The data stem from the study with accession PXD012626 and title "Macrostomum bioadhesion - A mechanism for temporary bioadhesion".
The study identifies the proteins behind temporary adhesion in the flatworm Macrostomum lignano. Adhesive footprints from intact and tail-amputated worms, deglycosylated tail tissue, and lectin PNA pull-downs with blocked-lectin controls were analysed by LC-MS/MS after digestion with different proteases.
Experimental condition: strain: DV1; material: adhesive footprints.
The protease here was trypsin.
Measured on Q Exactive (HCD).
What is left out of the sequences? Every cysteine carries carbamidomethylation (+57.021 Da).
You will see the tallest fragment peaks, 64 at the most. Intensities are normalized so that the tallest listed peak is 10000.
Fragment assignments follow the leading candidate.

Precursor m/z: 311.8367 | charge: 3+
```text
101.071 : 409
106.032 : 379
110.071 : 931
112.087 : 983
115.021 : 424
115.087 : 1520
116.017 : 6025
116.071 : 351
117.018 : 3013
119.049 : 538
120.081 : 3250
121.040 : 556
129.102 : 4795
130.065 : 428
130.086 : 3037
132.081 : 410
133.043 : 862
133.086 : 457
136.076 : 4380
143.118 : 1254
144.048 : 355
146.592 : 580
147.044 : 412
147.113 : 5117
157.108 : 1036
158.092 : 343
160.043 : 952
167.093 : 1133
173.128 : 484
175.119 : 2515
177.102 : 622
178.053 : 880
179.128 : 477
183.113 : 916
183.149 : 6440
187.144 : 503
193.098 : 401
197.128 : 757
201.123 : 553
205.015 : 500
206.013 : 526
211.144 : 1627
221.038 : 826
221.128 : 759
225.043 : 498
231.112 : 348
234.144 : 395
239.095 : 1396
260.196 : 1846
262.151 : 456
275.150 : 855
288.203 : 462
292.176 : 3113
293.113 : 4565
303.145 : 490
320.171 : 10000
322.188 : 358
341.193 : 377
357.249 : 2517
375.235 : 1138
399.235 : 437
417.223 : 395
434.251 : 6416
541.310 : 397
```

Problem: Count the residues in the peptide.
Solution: 7 residues in total.

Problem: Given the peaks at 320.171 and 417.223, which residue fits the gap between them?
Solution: Difference 97.052, in line with proline (P) (residue mass 97.053).

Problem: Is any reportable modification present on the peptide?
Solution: No, none to report.

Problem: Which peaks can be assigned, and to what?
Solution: 147.113 = y1 | 260.196 = y2 | 357.249 = y3 | 179.128 = y3++ | 320.171 = b2 | 417.223 = b3 | 129.102 = y1-H2O | 130.086 = y1-NH3 | 303.145 = b2-NH3 | 292.176 = a2 | 112.087 = imm. R-NH3 | 133.043 = imm. C(cam) | 136.076 = imm. Y

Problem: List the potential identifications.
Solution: RYPCPIK (confidence 0.98)

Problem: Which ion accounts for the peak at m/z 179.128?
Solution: mz=179.128; ion=y3++; description=the last 3 residues (PIK), charge 2+

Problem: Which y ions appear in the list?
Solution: y1, y2 and y3.

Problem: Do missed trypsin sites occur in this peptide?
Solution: After R1; 1 in total.

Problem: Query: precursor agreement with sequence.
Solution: The expected m/z is 311.8373, making the error -2.1 ppm.